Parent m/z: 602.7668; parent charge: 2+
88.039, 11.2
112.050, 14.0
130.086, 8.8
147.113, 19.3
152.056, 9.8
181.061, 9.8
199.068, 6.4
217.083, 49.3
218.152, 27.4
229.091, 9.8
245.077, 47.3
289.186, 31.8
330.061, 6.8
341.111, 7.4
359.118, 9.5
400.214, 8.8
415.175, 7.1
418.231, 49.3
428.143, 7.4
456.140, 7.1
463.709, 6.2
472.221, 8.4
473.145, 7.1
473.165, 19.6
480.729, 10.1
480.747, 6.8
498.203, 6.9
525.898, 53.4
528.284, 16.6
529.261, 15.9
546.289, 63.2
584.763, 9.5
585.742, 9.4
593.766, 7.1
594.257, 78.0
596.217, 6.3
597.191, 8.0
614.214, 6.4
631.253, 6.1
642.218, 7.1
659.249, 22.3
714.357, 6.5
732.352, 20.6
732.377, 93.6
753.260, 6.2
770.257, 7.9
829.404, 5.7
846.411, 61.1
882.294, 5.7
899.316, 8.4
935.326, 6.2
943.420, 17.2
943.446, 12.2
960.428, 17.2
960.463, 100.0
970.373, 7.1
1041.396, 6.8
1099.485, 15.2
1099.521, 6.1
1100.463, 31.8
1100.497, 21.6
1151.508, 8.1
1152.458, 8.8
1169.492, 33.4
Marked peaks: 960.463 is y8+, 732.377 is y6+, 594.257 is parent-NH3++, 546.289 is y5+, 846.411 is y7+, 217.083 is a2+, 418.231 is y4+, 245.077 is b2+, 289.186 is y3+, 218.152 is y2+, 659.249 is b5+, 473.165 is b4+, 147.113 is y1+, 943.420 is y8-NH3+, 528.284 is y5-H2O+, 529.261 is y5-NH3+, 88.039 is a1+, 480.729 is y8++, 359.118 is b3+, 130.086 is y1-NH3+, 400.214 is y4-H2O+, 472.221 is y8-NH3++, 899.316 is b7-NH3+, 341.111 is b3-H2O+, 456.140 is b4-NH3+, 415.175 is internal NNW, 593.766 is parent-H2O++, 642.218 is b5-NH3+, 970.373 is b8-NH3+, 1041.396 is b9-NH3+, 714.357 is y6-H2O+, 631.253 is a5+
Proposed sequence: DENNWQEAAK
Confidence: 0.99
Also possible: none found
Calculated mass: 1203.5156 Da | Precursor error: +2.8 ppm | Explained intensity: 68% | Bonds covered: 8 of 9 | Measured neutral mass: 1203.519 Da

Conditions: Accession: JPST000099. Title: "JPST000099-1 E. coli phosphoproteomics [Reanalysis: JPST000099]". Sample: Escherichia coli. The sample: extract: phosphopeptide enrichment. For digestion, trypsin was used. MS instrument: TripleTOF 5600.